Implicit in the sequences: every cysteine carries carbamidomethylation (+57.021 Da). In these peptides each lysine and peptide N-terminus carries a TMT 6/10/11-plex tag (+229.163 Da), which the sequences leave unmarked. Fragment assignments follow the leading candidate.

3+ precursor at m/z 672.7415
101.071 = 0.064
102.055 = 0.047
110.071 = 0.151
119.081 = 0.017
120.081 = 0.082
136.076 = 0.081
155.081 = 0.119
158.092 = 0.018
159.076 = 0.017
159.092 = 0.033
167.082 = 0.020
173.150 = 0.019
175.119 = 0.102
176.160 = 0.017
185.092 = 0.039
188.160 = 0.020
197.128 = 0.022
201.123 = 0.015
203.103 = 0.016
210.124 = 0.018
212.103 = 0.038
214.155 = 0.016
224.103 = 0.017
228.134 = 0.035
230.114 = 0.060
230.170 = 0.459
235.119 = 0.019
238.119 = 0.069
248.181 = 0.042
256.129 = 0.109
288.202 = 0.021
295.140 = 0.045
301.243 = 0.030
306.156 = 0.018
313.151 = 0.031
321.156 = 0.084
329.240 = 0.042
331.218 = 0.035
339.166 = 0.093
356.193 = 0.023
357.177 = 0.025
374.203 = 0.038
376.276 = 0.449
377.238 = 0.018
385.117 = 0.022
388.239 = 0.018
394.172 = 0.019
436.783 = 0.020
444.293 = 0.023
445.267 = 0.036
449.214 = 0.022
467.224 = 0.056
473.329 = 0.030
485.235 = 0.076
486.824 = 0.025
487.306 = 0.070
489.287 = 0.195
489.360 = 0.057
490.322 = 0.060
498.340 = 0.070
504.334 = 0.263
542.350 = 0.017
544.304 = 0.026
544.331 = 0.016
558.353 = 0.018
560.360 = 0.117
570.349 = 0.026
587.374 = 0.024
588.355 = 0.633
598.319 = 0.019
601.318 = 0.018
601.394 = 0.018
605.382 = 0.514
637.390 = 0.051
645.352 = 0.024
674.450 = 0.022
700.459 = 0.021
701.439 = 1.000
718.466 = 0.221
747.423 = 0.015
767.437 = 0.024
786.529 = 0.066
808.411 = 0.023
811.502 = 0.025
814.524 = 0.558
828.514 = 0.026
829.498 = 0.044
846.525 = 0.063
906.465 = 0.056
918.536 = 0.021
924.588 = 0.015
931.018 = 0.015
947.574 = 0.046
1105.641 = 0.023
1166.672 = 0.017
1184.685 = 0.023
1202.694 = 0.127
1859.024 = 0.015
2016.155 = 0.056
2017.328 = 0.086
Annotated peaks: 376.276 y(1) | 504.334 y(2) | 605.382 y(3) | 718.466 y(4) | 846.525 y(5) | 947.574 y(6) | 1105.641 y(8) | 1202.694 y(9) | 331.218 b(1) | 388.239 b(2) | 489.287 b(3) | 588.355 b(4) | 701.439 b(5) | 814.524 b(6) | 487.306 y(2)-17 | 587.374 y(3)-18 | 700.459 y(4)-18 | 828.514 y(5)-18 | 829.498 y(5)-17 | 1184.685 y(9)-18 | 570.349 b(4)-18 | 560.360 a(4) | 786.529 a(6) | 155.081 int(PG) | 159.076 int(GT) | 185.092 int(TT-18) | 201.123 int(TV) | 203.103 int(TT) | 212.103 int(TQ-18) | 230.114 int(TQ) | 238.119 int(PGT-18) | 256.129 int(PGT) | 357.177 int(PGTT) | 485.235 int(PGTTQ) | 598.319 int(PGTTQL) | 101.071 Imm-Q | 230.170 cleaved tag
Peptide candidates:
1. TGTVLIPGTTQLTQK (almost certain)
Cleavages seen: 13 of 14
From protein: Acyl-coenzyme A synthetase ACSM3, mitochondrial (ACSM3, Q53FZ2)
Precursor neutral mass: 2015.203 Da

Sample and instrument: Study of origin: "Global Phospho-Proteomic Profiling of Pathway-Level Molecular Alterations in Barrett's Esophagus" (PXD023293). Taxon: Homo sapiens. Enzyme: trypsin. Spectra from Q Exactive HF-X. Processing: isotope clusters collapsed and converted to charge 1; other peaks left as measured.